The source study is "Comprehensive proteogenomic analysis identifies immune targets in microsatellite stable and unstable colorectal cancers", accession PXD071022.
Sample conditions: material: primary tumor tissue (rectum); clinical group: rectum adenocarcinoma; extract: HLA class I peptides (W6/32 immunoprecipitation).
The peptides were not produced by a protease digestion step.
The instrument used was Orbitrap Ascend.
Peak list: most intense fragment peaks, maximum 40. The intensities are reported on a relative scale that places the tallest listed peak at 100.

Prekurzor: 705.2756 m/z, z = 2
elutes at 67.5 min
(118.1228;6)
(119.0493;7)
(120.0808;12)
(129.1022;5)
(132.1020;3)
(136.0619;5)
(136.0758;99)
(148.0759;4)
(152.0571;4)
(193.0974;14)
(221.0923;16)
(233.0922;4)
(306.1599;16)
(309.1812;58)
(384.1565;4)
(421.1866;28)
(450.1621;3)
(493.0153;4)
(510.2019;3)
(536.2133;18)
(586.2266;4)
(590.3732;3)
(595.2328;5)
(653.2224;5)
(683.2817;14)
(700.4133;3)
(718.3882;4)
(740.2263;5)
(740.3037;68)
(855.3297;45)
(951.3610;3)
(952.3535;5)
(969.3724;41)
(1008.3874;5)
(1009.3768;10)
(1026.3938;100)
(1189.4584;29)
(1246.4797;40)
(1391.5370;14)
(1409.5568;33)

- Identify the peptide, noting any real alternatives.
  1. YGYGNDGFDDRM - 99%

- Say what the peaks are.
  imm F = 120.08, imm Y = 136.08, a2 = 193.10, b2 = 221.09, y2 = 306.16, b3 = 384.16, y3 = 421.19, int. YGND = 450.16, y4 = 536.21, y10-H2O++ = 586.23, y10++ = 595.23, b6-NH3 = 653.22, y5 = 683.28, y6 = 740.30, y7 = 855.33, y8-H2O = 951.36, y8-NH3 = 952.35, y8 = 969.37, y9-H2O = 1008.39, y9-NH3 = 1009.38, y9 = 1026.39, y10 = 1189.46, y11 = 1246.48

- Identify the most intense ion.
  Identity of m/z 1026.3938: y9 - the last 9 residues (GNDGFDDRM), charge 1+.